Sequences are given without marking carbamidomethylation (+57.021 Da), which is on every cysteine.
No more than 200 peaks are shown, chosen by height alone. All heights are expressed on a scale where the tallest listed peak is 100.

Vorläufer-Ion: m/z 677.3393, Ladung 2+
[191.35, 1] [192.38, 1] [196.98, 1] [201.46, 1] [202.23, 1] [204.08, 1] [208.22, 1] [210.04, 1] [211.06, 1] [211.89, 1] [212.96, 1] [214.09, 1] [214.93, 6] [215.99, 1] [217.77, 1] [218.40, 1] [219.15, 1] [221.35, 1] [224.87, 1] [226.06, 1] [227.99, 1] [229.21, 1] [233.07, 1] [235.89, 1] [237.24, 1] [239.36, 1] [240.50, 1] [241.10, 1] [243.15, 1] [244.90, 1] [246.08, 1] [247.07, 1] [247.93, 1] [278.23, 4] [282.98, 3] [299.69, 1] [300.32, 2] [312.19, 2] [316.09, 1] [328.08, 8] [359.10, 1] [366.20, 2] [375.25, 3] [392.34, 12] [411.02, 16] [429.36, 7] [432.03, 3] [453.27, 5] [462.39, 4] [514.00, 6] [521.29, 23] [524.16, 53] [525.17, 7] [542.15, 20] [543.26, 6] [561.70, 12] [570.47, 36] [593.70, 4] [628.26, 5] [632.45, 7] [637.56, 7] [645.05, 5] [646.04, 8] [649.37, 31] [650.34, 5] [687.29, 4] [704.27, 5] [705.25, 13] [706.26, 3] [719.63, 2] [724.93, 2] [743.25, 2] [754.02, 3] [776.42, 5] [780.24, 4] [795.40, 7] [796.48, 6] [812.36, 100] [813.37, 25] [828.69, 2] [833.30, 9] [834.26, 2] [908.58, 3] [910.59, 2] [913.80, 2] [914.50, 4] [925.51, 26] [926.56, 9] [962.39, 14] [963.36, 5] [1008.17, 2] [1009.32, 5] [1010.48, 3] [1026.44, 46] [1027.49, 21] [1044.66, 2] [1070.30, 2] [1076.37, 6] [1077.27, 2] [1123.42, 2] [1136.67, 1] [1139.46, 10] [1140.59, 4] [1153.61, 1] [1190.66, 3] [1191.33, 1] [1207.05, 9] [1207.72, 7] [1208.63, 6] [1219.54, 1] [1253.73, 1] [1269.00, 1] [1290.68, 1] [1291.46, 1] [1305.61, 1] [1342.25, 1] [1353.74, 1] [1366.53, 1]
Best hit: N[+0.9840]VITLYQENMK
Match confidence: 99%
Modifications: deamidation on N1; Elemental formula: C59H96N14O20S; Mass error: -0.4 ppm; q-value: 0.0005; Organism: Bacillus subtilis; Measured neutral mass: 1352.664 Da
Fragment matches: 214.93 = b2, 278.23 = y2, 328.08 = b3, 375.25 = y3-NH3, 392.34 = y3, 411.02 = b4-H2O, 429.36 = b4, 521.29 = y4, 524.16 = b5-H2O, 542.15 = b5, 543.26 = b5 M+1, 570.47 = y9²⁺, 649.37 = y5, 650.34 = y5 M+1, 687.29 = b6-H2O, 705.25 = b6, 706.26 = b6 M+1, 795.40 = y6-NH3, 812.36 = y6, 813.37 = y6 M+1, 833.30 = b7, 834.26 = b7 M+1, 925.51 = y7, 926.56 = y7 M+1, 962.39 = b8, 963.36 = b8 M+1, 1026.44 = y8, 1027.49 = y8 M+1, 1076.37 = b9, 1077.27 = b9 M+1, 1139.46 = y9, 1140.59 = y9 M+1, 1190.66 = b10-NH3, 1207.72 = b10, 1208.63 = b10 M+1

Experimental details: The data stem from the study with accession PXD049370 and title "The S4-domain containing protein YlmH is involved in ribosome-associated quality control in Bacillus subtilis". The sample was obtained from Bacillus subtilis subsp. subtilis str. 168. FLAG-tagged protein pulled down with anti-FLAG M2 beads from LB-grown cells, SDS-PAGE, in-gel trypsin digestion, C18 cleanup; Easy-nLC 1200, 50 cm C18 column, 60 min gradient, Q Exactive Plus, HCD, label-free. Recorded for this sample: strain: 168; material: cells; medium: LB; extract: anti-FLAG affinity pull-down, in-gel tryptic digest. Proteins were subjected to digestion with trypsin. Acquired on Q Exactive Plus. MS2 resolution: low (0.5 m/z tolerance).